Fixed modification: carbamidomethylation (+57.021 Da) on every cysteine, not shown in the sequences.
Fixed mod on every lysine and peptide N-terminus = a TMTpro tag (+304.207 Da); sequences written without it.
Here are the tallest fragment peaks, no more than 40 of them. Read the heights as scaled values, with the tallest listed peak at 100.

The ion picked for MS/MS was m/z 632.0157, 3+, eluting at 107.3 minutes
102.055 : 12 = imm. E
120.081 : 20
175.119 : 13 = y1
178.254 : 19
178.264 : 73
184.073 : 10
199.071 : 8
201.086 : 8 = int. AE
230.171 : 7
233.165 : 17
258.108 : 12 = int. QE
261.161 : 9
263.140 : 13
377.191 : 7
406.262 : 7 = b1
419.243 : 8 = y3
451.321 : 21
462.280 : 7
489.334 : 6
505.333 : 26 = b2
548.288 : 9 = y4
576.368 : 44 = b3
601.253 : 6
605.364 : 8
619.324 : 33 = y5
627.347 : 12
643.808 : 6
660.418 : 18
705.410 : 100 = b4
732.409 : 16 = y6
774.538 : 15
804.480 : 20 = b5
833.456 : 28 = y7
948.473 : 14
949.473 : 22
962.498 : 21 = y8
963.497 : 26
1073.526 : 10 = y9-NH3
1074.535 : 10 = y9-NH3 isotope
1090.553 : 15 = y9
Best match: TVAEVQETLAEMIR
Posterior probability: 99%
Other candidates: none
Monoisotopic mass: 1893.0202 Da
Share of listed intensity explained: 53%
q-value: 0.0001
Protein: Gem-associated protein 5 (Gemin5, Q8BX17)
Organism: Mus musculus
Observed mass: 1893.025 Da
Order not fixed by the main ion series: M12-I13

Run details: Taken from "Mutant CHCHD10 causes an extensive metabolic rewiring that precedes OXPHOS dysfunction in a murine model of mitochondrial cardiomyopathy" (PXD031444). Organism(s): Mus musculus. Sample details: material: heart. Proteins were cut into peptides with trypsin. MS2 spectra: HCD, acquired on Orbitrap Fusion Lumos.